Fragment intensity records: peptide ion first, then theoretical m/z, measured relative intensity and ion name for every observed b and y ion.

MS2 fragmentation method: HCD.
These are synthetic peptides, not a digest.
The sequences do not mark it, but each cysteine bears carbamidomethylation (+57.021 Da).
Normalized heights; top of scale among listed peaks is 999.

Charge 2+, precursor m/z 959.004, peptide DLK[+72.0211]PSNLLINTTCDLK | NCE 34
147.113/113 (y1)
229.118/260 (b2)
260.197/148 (y2)
375.224/71 (y3)
429.234/999 (b3)
840.446/42 (b7)

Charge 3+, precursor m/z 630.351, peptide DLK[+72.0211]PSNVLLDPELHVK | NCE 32
147.113/267 (y1)
229.118/106 (b2)
246.181/100 (y2)
313.187/22 (y5++)
361.713/183 (y6++)
383.240/352 (y3)
419.227/80 (y7++)
429.234/614 (b3)
470.261/143 (b8++)
496.324/188 (y4)
526.287/11 (b4)
584.316/67 (b10++)
613.319/304 (b5)
625.367/10 (y5)
697.364/12 (b12++)
722.420/999 (y6)
727.362/209 (b6)
730.909/86 (y13++)
822.436/449 (b14++)
826.430/308 (b7)
830.967/10 (y14++)
837.446/357 (y7)
939.515/43 (b8)
950.531/333 (y8)
1063.615/242 (y9)
1162.683/18 (y10)
1276.726/20 (y11)
1363.758/18 (y12)

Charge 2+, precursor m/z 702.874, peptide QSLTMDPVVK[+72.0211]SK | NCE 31
147.113/417 (y1)
216.098/336 (b2)
234.145/168 (y2)
329.182/155 (b3)
365.229/105 (y6++)
422.742/16 (y7++)
430.230/58 (b4)
434.261/448 (y3)
533.329/386 (y4)
561.270/5 (b5)
632.398/10 (y5)
729.451/999 (y6)
844.477/366 (y7)
971.487/3 (b9)
975.518/319 (y8)
1076.566/279 (y9)
1189.650/79 (y10)
1276.682/64 (y11)

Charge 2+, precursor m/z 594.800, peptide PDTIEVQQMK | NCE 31
147.113/605 (y1)
213.087/999 (b2)
278.153/162 (y2)
314.135/727 (b3)
317.173/7 (y5++)
381.694/12 (y6++)
406.212/210 (y3)
427.219/97 (b4)
438.236/51 (y7++)
534.270/260 (y4)
556.261/161 (b5)
633.339/352 (y5)
655.330/94 (b6)
762.381/676 (y6)
783.388/14 (b7)
875.466/384 (y7)
911.447/64 (b8)
976.513/483 (y8)
1042.487/6 (b9)
1091.540/569 (y9)

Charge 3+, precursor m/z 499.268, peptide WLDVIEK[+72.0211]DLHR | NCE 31
156.593/61 (y2++)
175.119/803 (y1)
300.171/448 (b2)
312.178/612 (y2)
370.706/67 (y5++)
415.198/122 (b3)
425.262/569 (y3)
435.227/384 (y6++)
478.758/56 (b7++)
491.769/999 (y7++)
540.289/634 (y4)
541.304/438 (y8++)
598.817/571 (y9++)
627.350/9 (b5)
655.359/106 (y10++)
661.343/21 (b10++)
740.405/789 (y5)
869.448/919 (y6)
982.532/636 (y7)
1081.600/60 (y8)
1196.627/81 (y9)

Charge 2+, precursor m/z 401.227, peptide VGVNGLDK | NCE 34
147.113/583 (y1)
157.097/394 (b2)
256.166/42 (b3)
262.140/606 (y2)
375.224/150 (y3)
432.245/419 (y4)
546.288/540 (y5)
645.357/174 (y6)
702.378/999 (y7)

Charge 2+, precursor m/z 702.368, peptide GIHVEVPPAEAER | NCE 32
171.113/37 (b2)
175.119/308 (y1)
308.172/750 (b3)
375.199/52 (y3)
407.240/206 (b4)
504.241/6 (y4)
515.272/31 (b10++)
536.283/281 (b5)
575.278/36 (y5)
615.312/103 (b12++)
617.315/195 (y11++)
635.351/244 (b6)
672.331/124 (y6)
769.384/999 (y7)
829.457/4 (b8)
868.452/198 (y8)
900.494/6 (b9)
997.495/375 (y9)
1096.563/322 (y10)
1100.573/28 (b11)
1233.622/47 (y11)

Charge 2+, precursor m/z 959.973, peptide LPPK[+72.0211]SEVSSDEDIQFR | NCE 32
175.119/602 (y1)
211.144/999 (b2)
308.197/213 (b3)
322.187/66 (y2)
450.246/275 (y3)
505.233/22 (y8++)
508.313/359 (b4)
563.330/493 (y4)
598.283/15 (y10++)
678.357/141 (y5)
706.320/28 (y12++)
724.388/147 (b6)
807.400/348 (y6)
823.456/14 (b7)
854.905/113 (y14++)
903.431/313 (y15++)
922.427/42 (y7)
997.520/58 (b9)
1009.458/243 (y8)
1096.491/661 (y9)
1324.602/110 (y11)
1411.634/261 (y12)
1708.802/59 (y14)

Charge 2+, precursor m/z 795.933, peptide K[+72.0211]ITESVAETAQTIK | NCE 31
147.113/215 (y1)
260.197/179 (y2)
314.207/778 (b2)
361.245/94 (y3)
415.255/502 (b3)
489.303/95 (y4)
544.298/160 (b4)
551.785/345 (b10++)
560.340/64 (y5)
639.333/28 (y12++)
661.388/311 (y6)
722.880/37 (b13++)
730.398/26 (b6)
790.430/216 (y7)
861.468/769 (y8)
930.478/16 (b8)
960.536/176 (y9)
1047.568/574 (y10)
1102.563/999 (b10)
1176.611/402 (y11)
1230.621/7 (b11)
1277.658/780 (y12)
1331.669/41 (b12)
1390.742/59 (y13)